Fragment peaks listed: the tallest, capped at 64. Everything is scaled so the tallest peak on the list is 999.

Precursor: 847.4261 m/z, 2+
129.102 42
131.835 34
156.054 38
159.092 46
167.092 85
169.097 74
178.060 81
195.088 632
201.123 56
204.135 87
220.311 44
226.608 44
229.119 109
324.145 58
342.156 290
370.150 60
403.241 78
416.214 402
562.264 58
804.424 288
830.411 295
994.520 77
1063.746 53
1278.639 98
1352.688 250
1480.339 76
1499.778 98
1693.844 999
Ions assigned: y1-H2O 129.10; a2 167.09; b2 195.09; internal SL 201.12; y2 204.14; b3-H2O 324.15; b3 342.16; y4 416.21; b10 994.52; b12 1278.64; y13 1352.69; y14 1499.78; prec 1693.84
Candidate peptides: {"GHFGPINSLAFHPDGK": 0.90}
Calculated monoisotopic mass: 1692.8372 Da; Precursor error: +0.2 ppm; Matched intensity: 70%; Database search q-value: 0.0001; Observed mass: 1692.838 Da; Residues the ladder does not order: G1-H2, G4-A10, F11-H12, P13-D14, G15-K16

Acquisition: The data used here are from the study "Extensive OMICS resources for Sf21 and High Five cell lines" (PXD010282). Species listed for the study: Spodoptera frugiperda and Trichoplusia ni. The sample: strain: High Five; material: cells; extract: tryptic peptides, high pH reversed-phase prefractionated; method: MaxQuant Andromeda peak list, HCD FTMS. Peptides were generated by digestion with trypsin. Where isotope peaks gave a fragment's charge, it was converted to its singly charged m/z.